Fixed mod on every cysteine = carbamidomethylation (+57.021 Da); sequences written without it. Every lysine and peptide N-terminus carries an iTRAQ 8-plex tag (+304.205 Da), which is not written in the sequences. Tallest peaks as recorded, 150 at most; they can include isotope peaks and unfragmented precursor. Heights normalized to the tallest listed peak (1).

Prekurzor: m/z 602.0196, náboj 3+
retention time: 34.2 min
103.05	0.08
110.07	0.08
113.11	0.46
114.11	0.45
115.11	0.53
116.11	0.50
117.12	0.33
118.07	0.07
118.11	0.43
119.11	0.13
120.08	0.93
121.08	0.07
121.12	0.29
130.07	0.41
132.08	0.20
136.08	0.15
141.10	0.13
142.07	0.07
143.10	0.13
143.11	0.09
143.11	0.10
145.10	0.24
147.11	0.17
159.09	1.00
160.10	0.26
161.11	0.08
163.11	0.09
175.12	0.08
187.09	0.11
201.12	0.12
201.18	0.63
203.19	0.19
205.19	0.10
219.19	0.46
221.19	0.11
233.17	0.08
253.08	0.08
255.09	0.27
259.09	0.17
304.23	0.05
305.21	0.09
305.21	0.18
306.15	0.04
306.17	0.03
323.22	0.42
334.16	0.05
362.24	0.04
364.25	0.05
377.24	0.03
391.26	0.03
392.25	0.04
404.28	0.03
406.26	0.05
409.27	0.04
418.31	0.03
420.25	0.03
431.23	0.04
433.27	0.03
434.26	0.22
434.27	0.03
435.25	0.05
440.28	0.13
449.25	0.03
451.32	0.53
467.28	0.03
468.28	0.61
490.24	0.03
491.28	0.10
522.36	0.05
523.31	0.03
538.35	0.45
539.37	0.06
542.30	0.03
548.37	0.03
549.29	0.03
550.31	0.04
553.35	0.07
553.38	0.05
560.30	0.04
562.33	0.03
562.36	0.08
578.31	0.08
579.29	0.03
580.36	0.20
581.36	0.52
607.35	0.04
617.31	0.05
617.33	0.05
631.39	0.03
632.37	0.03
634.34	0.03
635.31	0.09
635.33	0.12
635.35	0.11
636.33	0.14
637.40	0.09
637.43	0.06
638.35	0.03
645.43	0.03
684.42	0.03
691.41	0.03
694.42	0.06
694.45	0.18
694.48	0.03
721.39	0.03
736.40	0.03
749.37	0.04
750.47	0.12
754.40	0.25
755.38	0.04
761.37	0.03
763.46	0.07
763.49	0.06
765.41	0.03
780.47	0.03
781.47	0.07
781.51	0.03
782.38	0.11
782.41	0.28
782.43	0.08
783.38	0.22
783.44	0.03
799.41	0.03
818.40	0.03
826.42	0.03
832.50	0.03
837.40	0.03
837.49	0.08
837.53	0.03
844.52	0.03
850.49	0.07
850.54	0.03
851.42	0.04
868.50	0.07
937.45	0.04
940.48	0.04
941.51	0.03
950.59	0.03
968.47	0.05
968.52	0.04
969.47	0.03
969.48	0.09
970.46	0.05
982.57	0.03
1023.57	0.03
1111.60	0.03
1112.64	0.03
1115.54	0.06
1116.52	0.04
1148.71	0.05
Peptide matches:
* YLISSWGIEK 0.99
Modifications: only the fixed ones; Formula: C71[13C]14H134N18[15N]2O22; Precursor mass error: -1.2 ppm; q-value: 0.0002; Taxon: Arachis hypogaea; Order taken from the database: none
Annotation:
113.11: reporter ion
114.11: reporter ion
115.11: reporter ion
116.11: reporter ion
117.12: reporter ion
118.11: reporter ion
119.11: reporter ion
121.12: reporter ion
136.08: Y immonium
159.09: W immonium
160.10: W immonium isotope
305.21: tag ion
440.28: a1+
451.32: y1+
468.28: b1+
553.38: a2+
562.36: y2-H2O+
580.36: y2+
581.36: b2+
694.45: b3+
750.47: y4+
763.46: b4-H2O+
781.47: b4+
850.49: b5-H2O+
868.50: b5+
1023.57: y6+
1111.60: b7+

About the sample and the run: The sample was obtained from Arachis hypogaea. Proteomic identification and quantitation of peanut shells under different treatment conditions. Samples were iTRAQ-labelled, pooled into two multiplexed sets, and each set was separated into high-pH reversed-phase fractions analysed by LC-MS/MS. Experimental condition: run type: fraction series; material: shell; extract: high-pH reversed-phase peptide fraction; itraq channels: mixed treatment conditions. Digestion: trypsin. What were the spectra measured on? TripleTOF 5600.